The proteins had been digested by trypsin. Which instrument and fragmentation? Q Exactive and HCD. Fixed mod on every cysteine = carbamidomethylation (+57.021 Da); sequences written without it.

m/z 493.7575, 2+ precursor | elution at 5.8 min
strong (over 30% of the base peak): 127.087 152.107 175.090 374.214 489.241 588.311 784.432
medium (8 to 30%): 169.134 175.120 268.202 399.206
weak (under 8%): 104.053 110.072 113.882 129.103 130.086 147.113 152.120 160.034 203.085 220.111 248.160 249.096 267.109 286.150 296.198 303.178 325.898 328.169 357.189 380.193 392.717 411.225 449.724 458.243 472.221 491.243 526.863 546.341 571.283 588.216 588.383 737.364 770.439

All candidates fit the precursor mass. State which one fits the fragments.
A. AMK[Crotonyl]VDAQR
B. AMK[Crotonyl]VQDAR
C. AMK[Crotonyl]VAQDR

A.

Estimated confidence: very strong, 99%
Fragment matches:
104.053,Imm-M
175.090,a2
175.120,y1
203.085,b2
268.202,K[Crotonyl]V-CO internal
286.150,y2-NH3
296.198,K[Crotonyl]V internal
303.178,y2
328.169,MK[Crotonyl] internal
357.189,y3-NH3
374.214,y3
392.717,y6 2+
399.206,b3
411.225,K[Crotonyl]VD internal
449.724,y7-NH3 2+
458.243,y7 2+
489.241,y4
571.283,y5-NH3
588.311,y5
784.432,y6